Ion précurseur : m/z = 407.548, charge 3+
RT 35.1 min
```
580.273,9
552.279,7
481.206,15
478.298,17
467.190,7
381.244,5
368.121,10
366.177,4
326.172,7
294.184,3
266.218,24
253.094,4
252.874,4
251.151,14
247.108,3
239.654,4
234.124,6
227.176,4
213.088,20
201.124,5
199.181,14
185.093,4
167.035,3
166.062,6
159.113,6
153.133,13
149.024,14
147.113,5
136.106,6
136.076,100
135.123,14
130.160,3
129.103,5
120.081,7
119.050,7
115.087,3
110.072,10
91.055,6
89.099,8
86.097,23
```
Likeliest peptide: IHDDVYPDLK(+6)
Probability: 99%
Modifications: a heavy SILAC label on K10
Elemental formula: C49[13C]6H83N13O18
Theoretical neutral mass: 1219.6180 Da
Explained intensity: 74%
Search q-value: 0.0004
Protein: CAR-like soluble protein (Gm1123, Q1RME4)
Protein's organism: Mus musculus
Order taken from the database: I1-H2
Peak labels:
```
580.273,9 (b5+)
552.279,7 (a5+)
481.206,15 (b4+)
478.298,17 (y4+)
467.190,7 (internal HDDV)
381.244,5 (y3+)
368.121,10 (internal HDD)
366.177,4 (b3+)
326.172,7 (internal PDL)
294.184,3 (?)
266.218,24 (y2+)
253.094,4 (internal HD)
252.874,4 (?)
251.151,14 (b2+)
247.108,3 (?)
239.654,4 (y4++)
234.124,6 (?)
227.176,4 (?)
213.088,20 (internal PD)
201.124,5 (?)
199.181,14 (?)
185.093,4 (internal PD-CO)
167.035,3 (?)
166.062,6 (?)
159.113,6 (?)
153.133,13 (y1+)
149.024,14 (?)
147.113,5 (?)
136.106,6 (y1-NH3+)
136.076,100 (imm Y)
135.123,14 (y1-H2O+)
130.160,3 (?)
129.103,5 (?)
120.081,7 (?)
119.050,7 (?)
115.087,3 (?)
110.072,10 (imm H)
91.055,6 (?)
89.099,8 (?)
86.097,23 (imm L/I)
```

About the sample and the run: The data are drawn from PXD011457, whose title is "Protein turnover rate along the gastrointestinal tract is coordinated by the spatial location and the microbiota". The sample originates from Mus musculus. Peptides were generated by digestion with trypsin. How were the ions fragmented? By HCD.